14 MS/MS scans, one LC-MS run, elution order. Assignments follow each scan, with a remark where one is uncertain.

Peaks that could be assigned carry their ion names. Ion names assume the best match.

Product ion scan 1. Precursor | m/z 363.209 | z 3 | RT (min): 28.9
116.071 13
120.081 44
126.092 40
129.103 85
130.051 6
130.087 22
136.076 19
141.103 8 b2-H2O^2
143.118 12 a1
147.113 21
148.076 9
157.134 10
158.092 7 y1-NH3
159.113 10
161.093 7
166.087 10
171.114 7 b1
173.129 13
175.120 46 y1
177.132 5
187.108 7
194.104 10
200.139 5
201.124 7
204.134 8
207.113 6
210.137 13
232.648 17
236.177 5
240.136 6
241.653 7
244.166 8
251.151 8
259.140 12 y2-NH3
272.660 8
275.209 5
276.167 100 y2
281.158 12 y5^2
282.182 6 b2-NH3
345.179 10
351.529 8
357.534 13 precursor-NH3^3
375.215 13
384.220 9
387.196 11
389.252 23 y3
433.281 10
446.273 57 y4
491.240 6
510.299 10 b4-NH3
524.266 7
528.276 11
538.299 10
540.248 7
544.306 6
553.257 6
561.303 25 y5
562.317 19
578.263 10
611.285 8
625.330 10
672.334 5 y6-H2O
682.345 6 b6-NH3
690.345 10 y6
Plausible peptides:
* [Acetyl]-KKVEDGLTR - fairly confident, 85%
* KK[Acetyl]VEDGLTR - doubtful, 5%
These differ only in where the modification sits.
Modifications: acetylation on the N-terminus

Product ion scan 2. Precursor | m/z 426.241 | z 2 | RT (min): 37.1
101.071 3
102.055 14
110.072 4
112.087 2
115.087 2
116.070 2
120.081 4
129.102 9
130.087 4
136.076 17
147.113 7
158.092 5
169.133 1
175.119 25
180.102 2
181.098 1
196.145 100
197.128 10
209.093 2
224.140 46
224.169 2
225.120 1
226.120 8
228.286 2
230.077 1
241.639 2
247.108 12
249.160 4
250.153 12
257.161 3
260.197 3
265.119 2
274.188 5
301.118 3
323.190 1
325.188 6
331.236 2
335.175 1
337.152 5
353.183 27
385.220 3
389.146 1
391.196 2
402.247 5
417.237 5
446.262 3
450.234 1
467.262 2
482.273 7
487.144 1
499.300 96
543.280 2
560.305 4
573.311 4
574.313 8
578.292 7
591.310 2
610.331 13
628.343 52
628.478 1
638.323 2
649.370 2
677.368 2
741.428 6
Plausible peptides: unidentified

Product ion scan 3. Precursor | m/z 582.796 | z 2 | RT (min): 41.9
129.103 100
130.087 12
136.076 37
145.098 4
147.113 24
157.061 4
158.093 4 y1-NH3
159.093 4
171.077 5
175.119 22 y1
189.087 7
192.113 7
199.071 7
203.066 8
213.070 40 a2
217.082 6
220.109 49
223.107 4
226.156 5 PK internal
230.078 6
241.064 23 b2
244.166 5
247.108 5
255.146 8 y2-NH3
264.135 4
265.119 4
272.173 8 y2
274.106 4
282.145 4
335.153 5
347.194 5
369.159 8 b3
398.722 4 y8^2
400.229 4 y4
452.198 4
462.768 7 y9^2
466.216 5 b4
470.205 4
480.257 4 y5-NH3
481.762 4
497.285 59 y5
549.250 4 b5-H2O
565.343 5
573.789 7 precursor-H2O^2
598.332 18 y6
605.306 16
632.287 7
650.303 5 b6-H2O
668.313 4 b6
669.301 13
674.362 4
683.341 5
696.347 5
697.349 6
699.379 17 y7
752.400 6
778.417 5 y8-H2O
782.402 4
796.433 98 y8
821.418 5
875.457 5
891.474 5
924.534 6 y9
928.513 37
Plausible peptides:
* C[Pyro-carbamidomethyl]PKPTTPGAPR - leaning, 75%

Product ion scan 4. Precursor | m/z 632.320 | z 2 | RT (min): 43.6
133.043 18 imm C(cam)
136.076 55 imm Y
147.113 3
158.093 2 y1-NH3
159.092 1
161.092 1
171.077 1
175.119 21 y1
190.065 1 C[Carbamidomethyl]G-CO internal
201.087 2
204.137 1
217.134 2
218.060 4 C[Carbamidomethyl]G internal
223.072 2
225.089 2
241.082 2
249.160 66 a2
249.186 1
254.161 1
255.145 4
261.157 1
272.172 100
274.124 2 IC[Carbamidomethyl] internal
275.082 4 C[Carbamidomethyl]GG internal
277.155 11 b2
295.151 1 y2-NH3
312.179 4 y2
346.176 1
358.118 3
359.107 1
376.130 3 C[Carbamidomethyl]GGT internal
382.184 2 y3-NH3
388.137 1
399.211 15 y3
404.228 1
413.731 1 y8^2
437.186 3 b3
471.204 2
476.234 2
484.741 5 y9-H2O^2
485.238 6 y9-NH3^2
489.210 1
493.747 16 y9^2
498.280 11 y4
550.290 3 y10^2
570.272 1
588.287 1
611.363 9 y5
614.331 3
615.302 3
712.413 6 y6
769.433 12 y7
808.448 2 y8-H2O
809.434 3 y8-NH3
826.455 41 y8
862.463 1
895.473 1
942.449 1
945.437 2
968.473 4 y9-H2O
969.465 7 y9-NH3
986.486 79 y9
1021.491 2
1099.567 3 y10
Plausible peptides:
* YIC[Carbamidomethyl]GGTLVSHR selected as M+1 - confident, 99%
Modifications: carbamidomethylation on C3

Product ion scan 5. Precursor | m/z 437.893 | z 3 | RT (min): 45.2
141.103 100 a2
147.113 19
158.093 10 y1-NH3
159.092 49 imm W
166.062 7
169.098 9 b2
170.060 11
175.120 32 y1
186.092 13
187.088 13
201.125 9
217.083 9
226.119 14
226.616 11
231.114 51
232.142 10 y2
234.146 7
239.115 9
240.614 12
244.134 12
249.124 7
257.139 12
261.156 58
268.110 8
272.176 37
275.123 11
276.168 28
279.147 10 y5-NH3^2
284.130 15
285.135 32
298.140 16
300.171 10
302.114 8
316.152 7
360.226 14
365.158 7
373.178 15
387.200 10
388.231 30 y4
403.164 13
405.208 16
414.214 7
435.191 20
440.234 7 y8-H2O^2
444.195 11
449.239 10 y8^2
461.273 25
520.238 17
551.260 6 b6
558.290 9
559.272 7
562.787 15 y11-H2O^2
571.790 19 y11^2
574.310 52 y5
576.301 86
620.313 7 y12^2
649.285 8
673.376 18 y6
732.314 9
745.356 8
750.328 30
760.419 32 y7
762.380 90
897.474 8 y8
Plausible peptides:
* APSGTHSVWGVGR selected as M+1 - confident, 99%
Modifications: none

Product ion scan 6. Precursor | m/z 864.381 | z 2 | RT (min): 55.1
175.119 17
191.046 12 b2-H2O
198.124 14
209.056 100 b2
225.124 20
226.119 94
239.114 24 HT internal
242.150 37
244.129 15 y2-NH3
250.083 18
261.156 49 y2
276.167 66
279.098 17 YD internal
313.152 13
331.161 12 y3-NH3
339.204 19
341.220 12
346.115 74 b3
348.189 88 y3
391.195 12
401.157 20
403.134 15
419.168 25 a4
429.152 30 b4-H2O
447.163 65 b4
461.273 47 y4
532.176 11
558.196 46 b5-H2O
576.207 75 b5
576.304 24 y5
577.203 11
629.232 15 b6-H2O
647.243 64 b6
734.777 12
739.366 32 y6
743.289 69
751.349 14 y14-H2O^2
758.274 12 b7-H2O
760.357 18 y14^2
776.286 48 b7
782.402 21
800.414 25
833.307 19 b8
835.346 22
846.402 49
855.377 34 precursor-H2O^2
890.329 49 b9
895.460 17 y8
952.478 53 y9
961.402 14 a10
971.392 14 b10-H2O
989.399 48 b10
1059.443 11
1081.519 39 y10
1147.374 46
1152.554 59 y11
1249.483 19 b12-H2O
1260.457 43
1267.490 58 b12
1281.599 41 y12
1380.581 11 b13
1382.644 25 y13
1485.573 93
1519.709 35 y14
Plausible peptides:
* GEHTEAEGGVYDISNK with a sodium ion in place of a proton (+21.982 Da); the site is not settled - fairly confident, 90%

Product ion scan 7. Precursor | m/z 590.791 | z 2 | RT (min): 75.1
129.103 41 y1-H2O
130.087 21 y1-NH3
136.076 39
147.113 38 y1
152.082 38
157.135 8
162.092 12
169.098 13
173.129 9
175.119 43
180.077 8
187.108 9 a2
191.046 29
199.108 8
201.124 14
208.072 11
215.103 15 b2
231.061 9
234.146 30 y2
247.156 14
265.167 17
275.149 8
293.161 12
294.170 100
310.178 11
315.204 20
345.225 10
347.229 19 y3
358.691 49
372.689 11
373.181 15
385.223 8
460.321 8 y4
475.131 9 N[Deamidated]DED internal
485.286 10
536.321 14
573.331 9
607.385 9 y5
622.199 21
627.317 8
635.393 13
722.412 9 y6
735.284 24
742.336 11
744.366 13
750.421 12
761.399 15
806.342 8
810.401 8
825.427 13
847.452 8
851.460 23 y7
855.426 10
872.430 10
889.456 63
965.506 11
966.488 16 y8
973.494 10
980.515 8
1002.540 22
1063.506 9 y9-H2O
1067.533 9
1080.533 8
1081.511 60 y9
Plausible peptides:
* VN[Deamidated]DEDFLISK - confident, 99%
Modifications: deamidation on N2

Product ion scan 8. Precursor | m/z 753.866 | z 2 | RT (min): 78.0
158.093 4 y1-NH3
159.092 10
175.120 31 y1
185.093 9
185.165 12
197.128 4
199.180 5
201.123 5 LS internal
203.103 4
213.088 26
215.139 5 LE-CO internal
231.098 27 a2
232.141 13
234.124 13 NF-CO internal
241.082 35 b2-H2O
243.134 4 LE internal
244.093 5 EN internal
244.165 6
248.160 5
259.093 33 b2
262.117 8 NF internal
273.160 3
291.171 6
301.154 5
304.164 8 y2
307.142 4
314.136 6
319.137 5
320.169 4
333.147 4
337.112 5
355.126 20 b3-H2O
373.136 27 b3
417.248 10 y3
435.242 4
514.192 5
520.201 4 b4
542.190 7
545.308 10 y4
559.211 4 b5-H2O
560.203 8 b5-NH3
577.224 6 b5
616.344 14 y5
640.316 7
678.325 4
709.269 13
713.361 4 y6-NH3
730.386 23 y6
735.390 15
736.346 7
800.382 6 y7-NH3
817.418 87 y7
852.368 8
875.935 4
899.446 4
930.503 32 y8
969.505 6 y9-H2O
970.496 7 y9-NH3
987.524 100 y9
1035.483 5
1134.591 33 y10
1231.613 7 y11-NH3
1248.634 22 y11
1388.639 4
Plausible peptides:
* [Acetyl]-SENFGLSNAQLER - leaning, 75%

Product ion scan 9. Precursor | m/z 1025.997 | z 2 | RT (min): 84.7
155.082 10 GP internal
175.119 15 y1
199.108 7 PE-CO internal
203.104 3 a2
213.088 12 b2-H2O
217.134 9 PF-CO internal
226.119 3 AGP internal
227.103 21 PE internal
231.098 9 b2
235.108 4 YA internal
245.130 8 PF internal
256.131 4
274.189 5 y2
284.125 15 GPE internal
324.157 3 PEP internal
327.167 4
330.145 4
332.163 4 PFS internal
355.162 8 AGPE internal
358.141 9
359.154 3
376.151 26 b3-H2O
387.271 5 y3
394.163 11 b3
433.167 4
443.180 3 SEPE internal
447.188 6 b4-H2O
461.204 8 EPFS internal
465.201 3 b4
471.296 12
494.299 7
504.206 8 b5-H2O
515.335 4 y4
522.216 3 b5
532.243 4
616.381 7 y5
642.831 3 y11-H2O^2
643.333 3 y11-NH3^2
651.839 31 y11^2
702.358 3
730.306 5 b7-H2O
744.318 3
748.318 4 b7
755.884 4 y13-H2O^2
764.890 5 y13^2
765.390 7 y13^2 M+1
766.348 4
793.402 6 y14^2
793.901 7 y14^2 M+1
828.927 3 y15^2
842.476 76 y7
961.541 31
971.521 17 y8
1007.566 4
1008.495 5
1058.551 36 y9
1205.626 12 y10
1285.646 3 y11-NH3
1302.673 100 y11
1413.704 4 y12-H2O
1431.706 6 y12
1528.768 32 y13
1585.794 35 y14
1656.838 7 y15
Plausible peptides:
* ETYAGPEPFSEPETQIVR selected as M+1 - confident, 99%
Modifications: none | Protein match: Similar to carboxypeptidase B (100301505, B9X251)

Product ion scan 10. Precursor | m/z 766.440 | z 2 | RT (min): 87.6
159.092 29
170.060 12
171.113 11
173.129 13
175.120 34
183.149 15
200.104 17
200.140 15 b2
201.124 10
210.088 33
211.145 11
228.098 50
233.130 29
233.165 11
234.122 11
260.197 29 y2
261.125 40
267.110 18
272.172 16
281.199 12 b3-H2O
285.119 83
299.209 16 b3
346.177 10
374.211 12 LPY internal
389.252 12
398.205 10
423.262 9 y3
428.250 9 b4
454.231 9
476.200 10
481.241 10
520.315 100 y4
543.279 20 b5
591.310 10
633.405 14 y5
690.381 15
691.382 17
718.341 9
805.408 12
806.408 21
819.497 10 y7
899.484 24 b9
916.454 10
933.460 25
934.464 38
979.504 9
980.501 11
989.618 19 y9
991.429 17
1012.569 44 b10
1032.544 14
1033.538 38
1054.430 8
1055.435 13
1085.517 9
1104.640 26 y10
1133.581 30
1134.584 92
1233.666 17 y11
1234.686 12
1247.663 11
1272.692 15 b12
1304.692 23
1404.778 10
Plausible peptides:
* KAVEN[Deamidated]GLSVLPYIK - confident, 99%
Modifications: deamidation on N5

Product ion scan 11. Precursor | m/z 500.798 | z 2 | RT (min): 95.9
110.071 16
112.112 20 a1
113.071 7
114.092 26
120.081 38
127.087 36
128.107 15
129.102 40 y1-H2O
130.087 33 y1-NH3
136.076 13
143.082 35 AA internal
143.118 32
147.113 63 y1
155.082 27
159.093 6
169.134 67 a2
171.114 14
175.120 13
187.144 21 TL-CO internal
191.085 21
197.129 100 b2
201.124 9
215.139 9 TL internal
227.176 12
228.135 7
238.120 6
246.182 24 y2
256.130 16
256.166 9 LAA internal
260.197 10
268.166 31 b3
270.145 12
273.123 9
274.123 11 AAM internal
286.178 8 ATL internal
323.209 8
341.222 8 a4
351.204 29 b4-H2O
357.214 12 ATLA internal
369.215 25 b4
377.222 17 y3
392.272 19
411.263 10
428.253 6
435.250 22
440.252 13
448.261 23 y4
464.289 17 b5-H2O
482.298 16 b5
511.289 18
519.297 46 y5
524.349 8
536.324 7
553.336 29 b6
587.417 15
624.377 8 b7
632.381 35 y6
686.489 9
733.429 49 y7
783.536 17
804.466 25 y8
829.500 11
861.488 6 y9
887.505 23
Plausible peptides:
* [Delta:H(2)C(2)]-LGATLAAMVK - fairly confident, 85%
Modifications: an acetaldehyde adduct on the N-terminus | Protein match: Lipase domain-containing protein (A0A8R1WJH7)

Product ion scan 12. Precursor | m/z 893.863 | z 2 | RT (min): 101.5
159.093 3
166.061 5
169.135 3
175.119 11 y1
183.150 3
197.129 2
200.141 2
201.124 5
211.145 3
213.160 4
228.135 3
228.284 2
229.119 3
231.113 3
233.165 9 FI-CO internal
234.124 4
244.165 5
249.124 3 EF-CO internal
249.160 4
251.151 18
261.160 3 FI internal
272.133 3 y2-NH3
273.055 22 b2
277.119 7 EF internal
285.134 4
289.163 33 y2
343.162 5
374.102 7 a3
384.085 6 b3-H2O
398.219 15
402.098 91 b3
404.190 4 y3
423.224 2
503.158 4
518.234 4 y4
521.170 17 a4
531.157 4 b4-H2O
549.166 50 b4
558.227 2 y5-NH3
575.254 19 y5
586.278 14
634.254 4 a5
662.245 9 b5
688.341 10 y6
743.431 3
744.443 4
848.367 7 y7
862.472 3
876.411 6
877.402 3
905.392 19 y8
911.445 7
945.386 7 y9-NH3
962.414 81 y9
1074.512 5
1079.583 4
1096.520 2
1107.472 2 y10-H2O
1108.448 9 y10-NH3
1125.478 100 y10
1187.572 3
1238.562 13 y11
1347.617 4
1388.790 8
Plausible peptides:
* C[Pyro-carbamidomethyl]EEFIYGGC[Carbamidomethyl]LGNDNR - leaning, 75%

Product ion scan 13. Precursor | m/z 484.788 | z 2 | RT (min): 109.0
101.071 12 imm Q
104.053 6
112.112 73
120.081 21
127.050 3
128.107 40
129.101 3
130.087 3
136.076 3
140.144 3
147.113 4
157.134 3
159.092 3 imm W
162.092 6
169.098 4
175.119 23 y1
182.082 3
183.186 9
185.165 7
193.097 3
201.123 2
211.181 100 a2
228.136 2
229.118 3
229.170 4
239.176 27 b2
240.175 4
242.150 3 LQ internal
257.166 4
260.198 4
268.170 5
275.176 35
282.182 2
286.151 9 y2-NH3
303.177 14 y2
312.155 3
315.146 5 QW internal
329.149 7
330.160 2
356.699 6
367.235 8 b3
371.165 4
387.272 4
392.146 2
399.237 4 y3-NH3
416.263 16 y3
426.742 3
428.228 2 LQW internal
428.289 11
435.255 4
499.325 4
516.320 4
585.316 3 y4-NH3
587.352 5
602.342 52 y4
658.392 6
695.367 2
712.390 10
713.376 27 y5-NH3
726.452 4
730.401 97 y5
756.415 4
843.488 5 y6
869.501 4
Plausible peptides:
* [Delta:H(2)C(2)]-VLQWIQR - leaning, 80%

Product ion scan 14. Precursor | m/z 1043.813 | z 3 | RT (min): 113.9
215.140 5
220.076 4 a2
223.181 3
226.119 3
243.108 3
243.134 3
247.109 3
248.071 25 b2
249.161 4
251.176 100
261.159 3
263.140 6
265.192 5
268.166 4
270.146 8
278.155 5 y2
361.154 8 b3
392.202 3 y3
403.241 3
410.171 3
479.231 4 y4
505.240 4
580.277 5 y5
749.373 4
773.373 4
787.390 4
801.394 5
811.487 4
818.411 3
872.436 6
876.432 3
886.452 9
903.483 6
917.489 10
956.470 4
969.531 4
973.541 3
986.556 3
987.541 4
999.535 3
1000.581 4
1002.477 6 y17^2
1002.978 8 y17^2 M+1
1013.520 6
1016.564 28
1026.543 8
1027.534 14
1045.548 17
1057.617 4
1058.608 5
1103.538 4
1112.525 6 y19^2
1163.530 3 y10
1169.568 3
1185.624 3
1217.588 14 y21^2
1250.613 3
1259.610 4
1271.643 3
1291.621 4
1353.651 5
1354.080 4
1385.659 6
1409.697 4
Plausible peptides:
* SC[Carbamidomethyl]ISTM[Oxidation]PLGYPFDRPIDMASFFTSNMK - fairly confident, 90%
Modifications: carbamidomethylation on C2 and oxidation on M6 | Termini: one end was not made by the enzyme

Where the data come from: Origin (species): Bombyx mori. Experimental condition: material: whole animal; time: pupa, day 3 post-pupation; stage: pupa. Protein cleavage by trypsin. Mass spectrometer: Orbitrap Exploris 480. Fragmentation method: HCD.